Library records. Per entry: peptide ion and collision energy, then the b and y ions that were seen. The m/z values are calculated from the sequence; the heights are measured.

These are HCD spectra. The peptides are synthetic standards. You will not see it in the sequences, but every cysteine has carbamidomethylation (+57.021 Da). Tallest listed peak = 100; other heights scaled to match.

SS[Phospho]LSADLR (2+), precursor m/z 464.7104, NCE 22
[
175.119 4 <y1>
255.038 11 <b2>
281.153 2 <y5^2>
288.203 78 <y2>
337.695 4 <y6^2>
368.122 1 <b3>
403.230 10 <y3>
474.267 26 <y4>
561.299 100 <y5>
641.218 1 <b6>
674.383 16 <y6>
841.382 1 <y7>
]

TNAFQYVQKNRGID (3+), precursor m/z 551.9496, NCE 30
[
134.045 2 <y1>
216.098 51 <b2>
287.135 12 <b3>
351.698 2 <y6^2>
415.728 3 <y7^2>
460.251 3 <y4>
465.262 9 <y8^2>
546.793 29 <y9^2>
574.294 14 <y5>
610.823 45 <y10^2>
675.849 3 <b11^2>
684.357 59 <y11^2>
702.389 16 <y6>
719.875 100 <y12^2>
776.897 26 <y13^2>
830.448 19 <y7>
929.516 12 <y8>
1092.580 12 <y9>
1220.638 3 <y10>
]

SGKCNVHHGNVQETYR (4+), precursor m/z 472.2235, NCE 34
[
145.061 2 <b2>
175.119 18 <y1>
220.119 2 <y3^2>
273.156 3 <b3>
338.182 17 <y2>
364.498 12 <b10^3>
392.182 2 <b7^2>
397.521 5 <b11^3>
433.186 4 <b4>
439.230 38 <y3>
447.222 2 <y11^3>
460.711 8 <b8^2>
483.221 1 <b13^3>
489.222 14 <b9^2>
546.244 100 <b10^2>
552.265 3 <y9^2>
568.273 69 <y4>
595.778 24 <b11^2>
646.298 5 <b6>
659.807 4 <b12^2>
696.331 15 <y5>
783.357 10 <b7>
920.416 1 <b8>
]

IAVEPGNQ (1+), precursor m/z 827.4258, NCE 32
[
147.076 3 <y1>
185.128 7 <b2>
261.119 9 <y2>
284.197 5 <b3>
318.141 5 <y3>
413.239 3 <b4>
415.194 100 <y4>
544.236 3 <y5>
]

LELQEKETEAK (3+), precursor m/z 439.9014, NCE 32
[
147.113 46 <y1>
218.150 100 <y2>
243.134 56 <b2>
347.193 7 <y3>
356.218 2 <b3>
417.714 3 <y7^2>
448.240 32 <y4>
481.743 19 <y8^2>
538.285 85 <y9^2>
577.283 40 <y5>
586.296 1 <b10^2>
602.806 54 <y10^2>
705.378 38 <y6>
834.420 73 <y7>
962.479 25 <y8>
]

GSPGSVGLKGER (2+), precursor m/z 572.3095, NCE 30
[
145.061 1 <b2>
175.119 2 <y1>
242.114 2 <b3>
361.183 4 <y3>
423.246 3 <y8^2>
451.756 4 <y9^2>
489.278 3 <y4>
500.283 100 <y10^2>
543.799 4 <y11^2>
602.362 2 <y5>
659.383 14 <y6>
758.452 5 <y7>
845.484 3 <y8>
902.505 7 <y9>
999.558 5 <y10>
]

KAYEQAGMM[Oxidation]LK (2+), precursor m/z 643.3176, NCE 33
[
147.113 75 <y1>
200.139 54 <b2>
260.197 61 <y2>
346.174 18 <b6^2>
363.203 36 <b3>
374.685 11 <b7^2>
407.232 46 <y3>
440.205 4 <b8^2>
492.245 25 <b4>
538.273 18 <y4>
595.294 71 <y5>
620.304 21 <b5>
666.331 86 <y6>
691.341 18 <b6>
748.362 57 <b7>
794.390 54 <y7>
879.403 71 <b8>
923.432 61 <y8>
1026.438 32 <b9>
1086.496 100 <y9>
1139.522 14 <b10>
1157.533 82 <y10>
]

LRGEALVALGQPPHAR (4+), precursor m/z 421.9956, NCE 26
[
175.119 3 <y1>
240.638 3 <y4^2>
246.156 2 <y2>
289.164 38 <y5^2>
292.500 3 <y8^3>
320.692 4 <b6^2>
381.704 13 <y7^2>
383.215 3 <y3>
438.246 17 <y8^2>
456.257 7 <b4>
473.764 14 <y9^2>
480.268 11 <y4>
523.299 3 <y10^2>
527.294 31 <b5>
577.320 100 <y5>
640.378 76 <b6>
705.379 3 <y6>
739.446 19 <b7>
762.401 19 <y7>
810.483 11 <b8>
875.485 2 <y8>
]

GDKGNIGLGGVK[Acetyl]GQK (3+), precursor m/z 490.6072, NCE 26
[
147.113 6 <y1>
251.653 2 <y4^2>
275.171 2 <y2>
293.153 3 <b6^2>
301.187 6 <y5^2>
321.664 8 <b7^2>
329.698 8 <y6^2>
332.193 18 <y3>
358.208 25 <y7^2>
378.206 2 <b8^2>
406.717 1 <b9^2>
414.751 9 <y8^2>
443.261 1 <y9^2>
472.215 9 <b5>
502.298 31 <y4>
585.299 9 <b6>
601.367 10 <y5>
642.321 61 <b7>
649.383 1 <y13^2>
658.388 28 <y6>
715.410 100 <y7>
755.405 12 <b8>
812.426 3 <b9>
828.494 13 <y8>
869.448 5 <b10>
885.515 5 <y9>
968.516 2 <b11>
]

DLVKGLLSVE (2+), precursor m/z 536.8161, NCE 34
[
148.060 100 <y1>
229.118 31 <b2>
247.129 33 <y2>
328.187 7 <b3>
334.161 5 <y3>
413.755 2 <b8^2>
422.761 3 <y8^2>
447.245 2 <y4>
456.282 1 <b4>
513.303 4 <b5>
626.387 13 <b6>
739.471 12 <b7>
745.445 8 <y7>
826.503 29 <b8>
844.514 12 <y8>
925.572 6 <b9>
]